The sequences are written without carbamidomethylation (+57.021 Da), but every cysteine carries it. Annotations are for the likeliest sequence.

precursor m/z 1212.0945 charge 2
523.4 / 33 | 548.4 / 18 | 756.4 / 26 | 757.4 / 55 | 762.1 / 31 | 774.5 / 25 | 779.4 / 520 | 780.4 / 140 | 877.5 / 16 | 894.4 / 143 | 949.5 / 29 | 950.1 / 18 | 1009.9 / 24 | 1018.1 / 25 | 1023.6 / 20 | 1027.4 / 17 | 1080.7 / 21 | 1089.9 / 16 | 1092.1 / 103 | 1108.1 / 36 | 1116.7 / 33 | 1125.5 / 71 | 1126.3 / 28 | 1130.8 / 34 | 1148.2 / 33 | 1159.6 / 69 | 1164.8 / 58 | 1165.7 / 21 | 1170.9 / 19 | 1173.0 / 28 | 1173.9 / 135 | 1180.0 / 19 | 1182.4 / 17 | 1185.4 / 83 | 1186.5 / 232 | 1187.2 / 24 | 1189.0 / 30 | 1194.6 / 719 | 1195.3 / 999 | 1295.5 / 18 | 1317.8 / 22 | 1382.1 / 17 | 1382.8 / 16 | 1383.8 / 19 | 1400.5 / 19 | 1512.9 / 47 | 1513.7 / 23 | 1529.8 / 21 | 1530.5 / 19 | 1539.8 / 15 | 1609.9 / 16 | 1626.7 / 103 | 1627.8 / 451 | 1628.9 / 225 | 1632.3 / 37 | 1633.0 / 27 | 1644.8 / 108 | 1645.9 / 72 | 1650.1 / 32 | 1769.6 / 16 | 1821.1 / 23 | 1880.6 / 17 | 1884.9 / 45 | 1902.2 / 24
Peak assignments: y4 (523.4); y7 (779.4); y8 (894.4); y17++ (949.5); y18++ (1018.1); y20++ (1148.2); b6 (774.5); b13 (1529.8); b14 (1644.8); b6-H2O (756.4); b6-NH3 (757.4); b13-NH3 (1512.9); b14-H2O (1626.7); b14-NH3 (1627.8); y7 isotope (780.4); b13-NH3 isotope (1513.7); b14-NH3 isotope (1628.9); b14 isotope (1645.9)
Interpretation: QLFHPEQLISGKEDAANNYAR + a sodium ion in place of a proton (+21.982 Da) (site open)
Certainty: 90%
Close rivals: none in contention
Protein match: Tubulin alpha chain (TB927.1.2340, Q4GYY5)
Species: Trypanosoma brucei
Measured neutral mass: 2422.174 Da

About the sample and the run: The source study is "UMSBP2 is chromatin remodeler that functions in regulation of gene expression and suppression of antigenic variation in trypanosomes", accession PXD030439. The origin of the sample is Trypanosoma brucei. Experimental condition: material: cell lysate; treatment: affinity pull-down with TbUMSBP2 bait; extract: high-salt eluate, SDS-PAGE gel band, tryptic digest. The digesting enzyme was trypsin. Run on LTQ Orbitrap, fragmented with CID. The fragment scans are low resolution (about ±0.5 m/z).